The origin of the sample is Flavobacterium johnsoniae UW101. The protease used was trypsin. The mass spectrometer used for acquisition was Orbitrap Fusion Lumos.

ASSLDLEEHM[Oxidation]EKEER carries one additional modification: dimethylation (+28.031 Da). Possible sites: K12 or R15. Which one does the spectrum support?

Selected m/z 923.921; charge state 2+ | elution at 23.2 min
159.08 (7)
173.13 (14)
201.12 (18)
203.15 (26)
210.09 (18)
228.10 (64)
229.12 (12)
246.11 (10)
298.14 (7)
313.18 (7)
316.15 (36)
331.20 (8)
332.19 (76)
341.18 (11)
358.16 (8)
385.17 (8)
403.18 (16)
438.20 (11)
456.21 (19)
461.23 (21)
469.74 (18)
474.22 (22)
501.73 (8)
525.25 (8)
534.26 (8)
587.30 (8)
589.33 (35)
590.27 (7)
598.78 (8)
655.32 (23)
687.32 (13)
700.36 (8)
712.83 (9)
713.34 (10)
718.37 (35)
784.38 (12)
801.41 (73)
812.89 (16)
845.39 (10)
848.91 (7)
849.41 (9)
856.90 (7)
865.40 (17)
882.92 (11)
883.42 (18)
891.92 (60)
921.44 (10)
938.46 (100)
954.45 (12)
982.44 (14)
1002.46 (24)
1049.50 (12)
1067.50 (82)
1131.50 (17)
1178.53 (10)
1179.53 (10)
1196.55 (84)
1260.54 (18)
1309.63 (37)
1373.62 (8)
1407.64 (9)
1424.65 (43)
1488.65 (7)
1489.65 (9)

Result: site R15, ASSLDLEEHM[Oxidation]EKEER[Dimethyl]. Judged by y1 at 203.15, y2 at 332.19 and y3 at 461.23, the fit is to R15 and not to K12.

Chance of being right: 0.90
Interpreted peaks: 159.08 -> b2 | 203.15 -> y1 | 228.10 -> b3-H2O | 246.11 -> b3 | 298.14 -> int(SLD-H2O) | 316.15 -> int(SLD) | 332.19 -> y2 | 341.18 -> b4-H2O | 358.16 -> int(DLE) | 403.18 -> int(SSLD) | 456.21 -> b5-H2O | 461.23 -> y3 | 469.74 -> y7-CH4SO^2 | 474.22 -> b5 | 501.73 -> y7^2 | 587.30 -> b6 | 589.33 -> y4 | 655.32 -> y10-CH4SO^2 | 687.32 -> y10^2 | 700.36 -> y5-H2O | 718.37 -> y5 | 801.41 -> y6-CH4SO | 845.39 -> b8 | 865.40 -> y6 | 891.92 -> parent-CH4SO^2 | 938.46 -> y7-CH4SO | 954.45 -> a9 | 982.44 -> b9 | 1002.46 -> y7 | 1067.50 -> y8-CH4SO | 1131.50 -> y8 | 1196.55 -> y9-CH4SO | 1260.54 -> y9 | 1309.63 -> y10-CH4SO | 1373.62 -> y10 | 1424.65 -> y11-CH4SO | 1488.65 -> y11 | 1489.65 -> y11 M+1